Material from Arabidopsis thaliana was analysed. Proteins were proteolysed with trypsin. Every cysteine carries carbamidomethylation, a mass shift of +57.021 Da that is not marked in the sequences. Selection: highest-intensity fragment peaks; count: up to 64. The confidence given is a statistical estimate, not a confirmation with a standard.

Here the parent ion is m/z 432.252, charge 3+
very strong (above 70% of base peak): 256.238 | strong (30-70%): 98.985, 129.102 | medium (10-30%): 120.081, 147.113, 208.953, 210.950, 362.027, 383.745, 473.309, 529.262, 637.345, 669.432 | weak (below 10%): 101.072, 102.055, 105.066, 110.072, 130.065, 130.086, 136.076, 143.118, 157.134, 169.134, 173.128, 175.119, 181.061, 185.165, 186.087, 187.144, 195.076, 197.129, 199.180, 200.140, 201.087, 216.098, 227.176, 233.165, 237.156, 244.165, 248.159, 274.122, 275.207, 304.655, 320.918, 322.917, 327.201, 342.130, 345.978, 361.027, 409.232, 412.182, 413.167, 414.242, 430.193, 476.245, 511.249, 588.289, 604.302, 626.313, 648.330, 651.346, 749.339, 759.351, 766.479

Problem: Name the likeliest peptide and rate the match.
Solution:
#1 QTEAVPPVPTKK	confident

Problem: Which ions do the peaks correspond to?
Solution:
ion	m/z
y(1)-H2O	129.102
y(4)	473.309
y(7) 2+	383.745
b(5)	529.262
y(1)	147.113
y(6)	669.432
b(5)-H2O	511.249
Imm-E	102.055
y(1)-NH3	130.086
y(2)	275.207
PTK internal	327.201
y(7)	766.479
b(4)	430.193
b(4)-NH3	413.167
a(1)	101.072
b(6)	626.313
b(4)-H2O	412.182
y(4) 2+	237.156
b(3)-NH3	342.130

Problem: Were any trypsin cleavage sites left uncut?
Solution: Number missed: 1, directly after K11.

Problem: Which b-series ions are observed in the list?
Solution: b4, b5 and b6.

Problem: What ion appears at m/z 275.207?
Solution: Identity of m/z 275.207: y(2) - the last 2 residues (KK), charge 1+.

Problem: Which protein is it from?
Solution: Probable elongation factor 1-gamma 2 (At1g57720, Q9FVT2), residues 208 to 219 (other genes whose proteins hold it: 3).